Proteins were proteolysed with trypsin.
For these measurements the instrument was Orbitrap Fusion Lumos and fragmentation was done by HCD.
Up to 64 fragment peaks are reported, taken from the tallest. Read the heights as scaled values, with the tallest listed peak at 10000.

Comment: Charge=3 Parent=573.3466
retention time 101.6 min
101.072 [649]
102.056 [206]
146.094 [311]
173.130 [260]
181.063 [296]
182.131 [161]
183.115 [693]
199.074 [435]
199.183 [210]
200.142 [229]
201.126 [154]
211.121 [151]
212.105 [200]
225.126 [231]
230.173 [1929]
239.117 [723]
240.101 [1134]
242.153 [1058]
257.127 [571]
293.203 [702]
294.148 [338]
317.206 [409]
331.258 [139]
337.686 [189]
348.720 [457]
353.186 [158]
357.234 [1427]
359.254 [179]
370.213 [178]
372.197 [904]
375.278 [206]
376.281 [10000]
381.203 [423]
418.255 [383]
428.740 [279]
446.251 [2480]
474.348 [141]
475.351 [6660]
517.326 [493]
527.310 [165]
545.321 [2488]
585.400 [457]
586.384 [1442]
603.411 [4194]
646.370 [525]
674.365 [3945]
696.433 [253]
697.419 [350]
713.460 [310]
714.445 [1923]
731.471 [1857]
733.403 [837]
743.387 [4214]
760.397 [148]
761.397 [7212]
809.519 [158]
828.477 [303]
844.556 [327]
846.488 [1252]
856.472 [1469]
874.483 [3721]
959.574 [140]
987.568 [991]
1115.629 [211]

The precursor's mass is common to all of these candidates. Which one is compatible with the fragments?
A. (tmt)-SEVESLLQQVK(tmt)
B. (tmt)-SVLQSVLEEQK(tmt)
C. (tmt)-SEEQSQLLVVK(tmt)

A, peptide (tmt)-SEVESLLQQVK(tmt).

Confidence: firm, 99%
Fragment matches: 101.072 [immonium Q] | 102.056 [immonium E] | 173.130 [internal SL-CO] | 183.115 [internal SL-H2O] | 201.126 [internal SL] | 230.173 [whole tag] | 242.153 [internal LQ] | 257.127 [internal QQ] | 317.206 [b1] | 359.254 [y1-NH3] | 370.213 [internal LQQ] | 376.281 [y1] | 418.255 [a2] | 446.251 [b2] | 475.351 [y2] | 517.326 [a3] | 527.310 [b3-H2O] | 545.321 [b3] | 585.400 [y3-H2O] | 586.384 [y3-NH3] | 603.411 [y3] | 646.370 [a4] | 674.365 [b4] | 713.460 [y4-H2O] | 714.445 [y4-NH3] | 731.471 [y4] | 733.403 [a5] | 743.387 [b5-H2O] | 761.397 [b5] | 844.556 [y5] | 846.488 [a6] | 856.472 [b6-H2O] | 874.483 [b6] | 959.574 [a7] | 987.568 [b7] | 1115.629 [b8]